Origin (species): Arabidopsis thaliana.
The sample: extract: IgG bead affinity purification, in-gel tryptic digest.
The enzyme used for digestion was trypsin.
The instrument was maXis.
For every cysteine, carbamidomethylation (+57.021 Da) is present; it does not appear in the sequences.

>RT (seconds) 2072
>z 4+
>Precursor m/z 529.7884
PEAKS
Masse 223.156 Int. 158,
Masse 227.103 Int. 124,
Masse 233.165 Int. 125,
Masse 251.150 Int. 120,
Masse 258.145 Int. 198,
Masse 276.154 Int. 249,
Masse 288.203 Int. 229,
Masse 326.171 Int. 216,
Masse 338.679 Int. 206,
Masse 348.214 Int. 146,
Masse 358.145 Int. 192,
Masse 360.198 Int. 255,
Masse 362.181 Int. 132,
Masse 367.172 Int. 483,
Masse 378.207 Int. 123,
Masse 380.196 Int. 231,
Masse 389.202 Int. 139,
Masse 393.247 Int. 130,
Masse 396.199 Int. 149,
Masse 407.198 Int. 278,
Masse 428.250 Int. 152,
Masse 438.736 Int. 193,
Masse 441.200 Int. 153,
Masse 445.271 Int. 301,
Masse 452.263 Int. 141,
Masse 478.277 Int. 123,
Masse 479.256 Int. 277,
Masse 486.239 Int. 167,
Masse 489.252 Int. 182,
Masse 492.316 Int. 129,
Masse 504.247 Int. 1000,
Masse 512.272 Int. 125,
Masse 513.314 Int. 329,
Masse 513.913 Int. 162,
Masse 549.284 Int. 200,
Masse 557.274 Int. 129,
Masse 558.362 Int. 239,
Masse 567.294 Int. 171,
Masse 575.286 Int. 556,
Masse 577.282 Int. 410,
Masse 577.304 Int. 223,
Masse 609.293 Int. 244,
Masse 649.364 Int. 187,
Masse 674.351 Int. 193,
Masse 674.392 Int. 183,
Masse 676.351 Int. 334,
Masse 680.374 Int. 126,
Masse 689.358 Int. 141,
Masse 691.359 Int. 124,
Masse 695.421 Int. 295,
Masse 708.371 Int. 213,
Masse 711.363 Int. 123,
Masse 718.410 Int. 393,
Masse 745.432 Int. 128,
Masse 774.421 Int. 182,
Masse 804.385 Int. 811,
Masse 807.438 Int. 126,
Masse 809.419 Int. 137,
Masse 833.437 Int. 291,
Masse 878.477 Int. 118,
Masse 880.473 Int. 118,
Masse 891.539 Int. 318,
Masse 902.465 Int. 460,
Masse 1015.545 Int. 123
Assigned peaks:
- 558.36: y5
- 695.42: y6 +H
- 348.21: y6^2+
- 891.54: y8 +PV
- 711.36: b13^2+
- 428.25: y4-NH3
Candidate sequences:
  SDVGERPHVTFPVHIQVAK 90%
Chemical formula: C95H150N28O27
Error: +0.9 ppm
Cleavages seen: 3 of 18
Neutral mass: 2115.124 Da
Order taken from the database: S1-F11, P12-V13, I15-K19